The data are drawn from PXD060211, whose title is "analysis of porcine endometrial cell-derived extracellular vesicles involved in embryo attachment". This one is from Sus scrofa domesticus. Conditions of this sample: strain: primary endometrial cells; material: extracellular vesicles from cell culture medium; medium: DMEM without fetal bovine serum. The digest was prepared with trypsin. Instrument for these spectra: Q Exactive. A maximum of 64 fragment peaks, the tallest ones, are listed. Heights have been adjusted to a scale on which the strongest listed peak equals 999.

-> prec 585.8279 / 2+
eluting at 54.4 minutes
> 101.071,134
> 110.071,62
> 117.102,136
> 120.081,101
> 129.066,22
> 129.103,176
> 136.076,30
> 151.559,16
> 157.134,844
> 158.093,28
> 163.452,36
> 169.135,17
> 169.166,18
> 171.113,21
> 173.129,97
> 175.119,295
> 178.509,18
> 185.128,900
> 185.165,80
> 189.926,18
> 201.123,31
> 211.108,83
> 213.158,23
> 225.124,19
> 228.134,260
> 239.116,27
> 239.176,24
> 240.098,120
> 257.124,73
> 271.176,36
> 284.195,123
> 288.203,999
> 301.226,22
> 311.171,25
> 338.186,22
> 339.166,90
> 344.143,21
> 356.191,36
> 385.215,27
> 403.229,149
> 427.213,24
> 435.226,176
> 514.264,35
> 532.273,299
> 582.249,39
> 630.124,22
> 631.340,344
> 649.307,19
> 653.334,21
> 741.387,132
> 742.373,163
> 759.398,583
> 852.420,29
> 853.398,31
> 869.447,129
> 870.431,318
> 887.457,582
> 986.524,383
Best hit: ALVQQVEDLR
Confidence: very high
Not ruled out: none in contention
Mods: none; Chemical formula: C50H87N15O17; Precursor error: +0.7 ppm; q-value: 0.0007; Observed mass: 1169.641 Da; Order not shown by the fragments: A1-L2
Assignments: {"imm. Q": 101.071, "a2": 157.134, "y1-NH3": 158.093, "y1": 175.119, "b2": 185.128, "int. LV-CO": 185.165, "int. LV": 213.158, "int. VQ": 228.134, "int. QQ": 257.124, "y2-NH3": 271.176, "b3": 284.195, "y2": 288.203, "int. VED": 344.143, "int. VQQ": 356.191, "y3-H2O": 385.215, "y3": 403.229, "y7-H2O(2+)": 435.226, "y4-H2O": 514.264, "y4": 532.273, "y5": 631.340, "y6-H2O": 741.387, "y6-NH3": 742.373, "y6": 759.398, "y7-H2O": 869.447, "y7-NH3": 870.431, "y7": 887.457, "y8": 986.524}